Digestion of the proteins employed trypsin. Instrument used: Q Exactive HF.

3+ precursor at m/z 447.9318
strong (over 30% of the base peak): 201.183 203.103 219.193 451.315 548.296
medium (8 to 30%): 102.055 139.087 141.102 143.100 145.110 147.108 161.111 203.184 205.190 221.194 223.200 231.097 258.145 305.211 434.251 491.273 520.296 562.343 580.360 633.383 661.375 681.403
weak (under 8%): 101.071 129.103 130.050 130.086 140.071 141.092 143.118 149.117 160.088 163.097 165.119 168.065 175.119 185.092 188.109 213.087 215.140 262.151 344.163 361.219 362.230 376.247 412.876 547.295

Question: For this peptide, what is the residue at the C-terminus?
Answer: K, that is, lysine.

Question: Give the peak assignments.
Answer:
548.296,b3
451.315,y1
203.103,internal TE-CO
661.375,b4
434.251,b1
580.360,y2
102.055,imm E
681.403,y3
305.211,tag ion
633.383,a4
491.273,b2
231.097,internal TE
520.296,a3
562.343,y2-H2O
213.087,internal TE-H2O

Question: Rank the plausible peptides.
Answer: [iTRAQ8plex]-EGGITEK[iTRAQ8plex] [99%]

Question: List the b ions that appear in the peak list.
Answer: b1, b2, b3 and b4.

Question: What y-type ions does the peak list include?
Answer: y1, y2 and y3.

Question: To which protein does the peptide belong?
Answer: Triosephosphate isomerase (A0A3Q1F0Y5), residues 134 to 140.

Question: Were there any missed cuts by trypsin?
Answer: No missed cleavages.